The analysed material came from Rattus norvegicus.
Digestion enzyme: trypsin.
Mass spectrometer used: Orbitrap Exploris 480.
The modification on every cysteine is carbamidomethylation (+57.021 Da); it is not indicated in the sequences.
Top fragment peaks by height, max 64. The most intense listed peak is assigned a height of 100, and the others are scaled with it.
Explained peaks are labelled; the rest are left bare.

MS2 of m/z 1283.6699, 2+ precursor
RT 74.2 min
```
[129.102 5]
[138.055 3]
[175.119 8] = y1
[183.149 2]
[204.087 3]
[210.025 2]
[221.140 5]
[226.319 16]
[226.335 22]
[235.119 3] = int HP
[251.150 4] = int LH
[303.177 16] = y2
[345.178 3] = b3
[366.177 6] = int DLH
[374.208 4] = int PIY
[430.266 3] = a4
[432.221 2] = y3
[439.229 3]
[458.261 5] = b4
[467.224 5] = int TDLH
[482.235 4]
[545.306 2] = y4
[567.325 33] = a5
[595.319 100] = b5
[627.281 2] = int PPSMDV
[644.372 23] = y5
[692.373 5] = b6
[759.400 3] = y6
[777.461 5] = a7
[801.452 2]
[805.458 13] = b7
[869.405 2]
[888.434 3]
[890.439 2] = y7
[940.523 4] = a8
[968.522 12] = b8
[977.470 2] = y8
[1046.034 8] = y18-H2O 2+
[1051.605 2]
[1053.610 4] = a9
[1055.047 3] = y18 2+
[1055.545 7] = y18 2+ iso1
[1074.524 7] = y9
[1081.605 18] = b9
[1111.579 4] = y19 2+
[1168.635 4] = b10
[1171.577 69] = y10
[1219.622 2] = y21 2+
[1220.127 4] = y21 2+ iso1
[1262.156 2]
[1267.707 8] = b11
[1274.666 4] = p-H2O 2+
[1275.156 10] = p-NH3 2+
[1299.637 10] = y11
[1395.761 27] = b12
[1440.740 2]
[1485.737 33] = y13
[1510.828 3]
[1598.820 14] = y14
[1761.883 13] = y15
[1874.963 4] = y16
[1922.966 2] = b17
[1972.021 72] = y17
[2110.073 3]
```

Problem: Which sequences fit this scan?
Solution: {"KTDLHPIYISVQPPSMDVLEQR": "very high"}

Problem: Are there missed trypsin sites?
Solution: Count: 1. Location: after K1.

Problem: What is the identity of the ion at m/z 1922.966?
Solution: It is b17 at m/z 1922.966: the first 17 residues (KTDLHPIYISVQPPSMD), charge 1+.

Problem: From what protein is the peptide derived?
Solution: Guanylate kinase (Guk1, A6HEY0), residues 133 to 154.